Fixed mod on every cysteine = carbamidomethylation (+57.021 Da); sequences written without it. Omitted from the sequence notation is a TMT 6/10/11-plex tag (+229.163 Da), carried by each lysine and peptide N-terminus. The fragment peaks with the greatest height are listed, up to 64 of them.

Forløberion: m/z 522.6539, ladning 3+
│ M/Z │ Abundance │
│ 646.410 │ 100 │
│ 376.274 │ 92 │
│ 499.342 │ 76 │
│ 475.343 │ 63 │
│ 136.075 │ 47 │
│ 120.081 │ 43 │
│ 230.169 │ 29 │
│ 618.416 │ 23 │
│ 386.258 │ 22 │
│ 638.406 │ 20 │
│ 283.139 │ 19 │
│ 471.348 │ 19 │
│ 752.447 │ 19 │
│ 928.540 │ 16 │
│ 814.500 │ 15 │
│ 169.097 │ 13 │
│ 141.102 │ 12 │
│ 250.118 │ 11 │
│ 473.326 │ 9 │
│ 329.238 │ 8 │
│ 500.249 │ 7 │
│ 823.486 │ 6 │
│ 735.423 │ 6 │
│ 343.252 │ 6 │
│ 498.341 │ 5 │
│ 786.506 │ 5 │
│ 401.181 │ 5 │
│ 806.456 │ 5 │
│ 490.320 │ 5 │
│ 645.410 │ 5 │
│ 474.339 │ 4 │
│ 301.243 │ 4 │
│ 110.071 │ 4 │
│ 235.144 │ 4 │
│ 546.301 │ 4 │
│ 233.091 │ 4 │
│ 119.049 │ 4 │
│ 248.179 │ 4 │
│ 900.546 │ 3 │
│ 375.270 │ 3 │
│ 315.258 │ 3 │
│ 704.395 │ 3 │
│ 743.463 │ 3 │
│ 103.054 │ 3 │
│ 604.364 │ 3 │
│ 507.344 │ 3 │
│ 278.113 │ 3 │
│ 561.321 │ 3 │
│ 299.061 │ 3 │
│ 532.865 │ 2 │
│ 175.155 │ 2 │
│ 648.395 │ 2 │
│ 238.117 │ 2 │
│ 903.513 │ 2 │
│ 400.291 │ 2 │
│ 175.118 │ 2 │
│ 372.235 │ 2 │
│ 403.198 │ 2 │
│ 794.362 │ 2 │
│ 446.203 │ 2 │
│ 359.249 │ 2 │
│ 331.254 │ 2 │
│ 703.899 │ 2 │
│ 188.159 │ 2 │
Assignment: VGLFPANYVK
Chance of being right: 0.99
Modifications: only the fixed ones | Molecular formula: C70[13C]8H122N14[15N]2O17 | Mass error: +1.0 ppm | Matched intensity: 86% | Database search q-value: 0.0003 | Precursor neutral mass: 1564.940 Da | Stretches of unproven order: none
Matched peaks:
ion	m/z
imm F	120.081
imm Y	136.075
internal-PA-CO	141.102
internal-PA	169.097
intact tag	230.169
internal-NY-CO	250.118
internal-NY	278.113
internal-PAN	283.139
a(1)	301.243
b(1)	329.238
y(1)-NH3	359.249
y(1)	376.274
b(2)	386.258
internal-PANY	446.203
a(3)	471.348
y(2)	475.343
b(3)	499.342
a(4)	618.416
y(3)	638.406
b(4)	646.410
y(4)-NH3	735.423
b(5)	743.463
y(4)	752.447
a(6)	786.506
y(5)-NH3	806.456
b(6)	814.500
y(5)	823.486
a(7)	900.546
y(6)-NH3	903.513
b(7)	928.540

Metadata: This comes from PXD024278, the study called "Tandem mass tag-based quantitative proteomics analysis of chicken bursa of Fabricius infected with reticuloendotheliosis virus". Species: Gallus gallus. The study examines how reticuloendotheliosis virus infection changes the proteome of the chicken bursa of Fabricius over time. Uninfected control chickens were compared with chickens 7, 14, 21 and 28 days after intraperitoneal infection, three chickens per group, using TMT labelling with all groups pooled in each multiplexed set. Recorded for this sample: strain: specific-pathogen-free chicken; material: bursa of Fabricius; fraction: 8. The digest was prepared with trypsin. Fragmentation by HCD; spectra measured on Q Exactive Plus.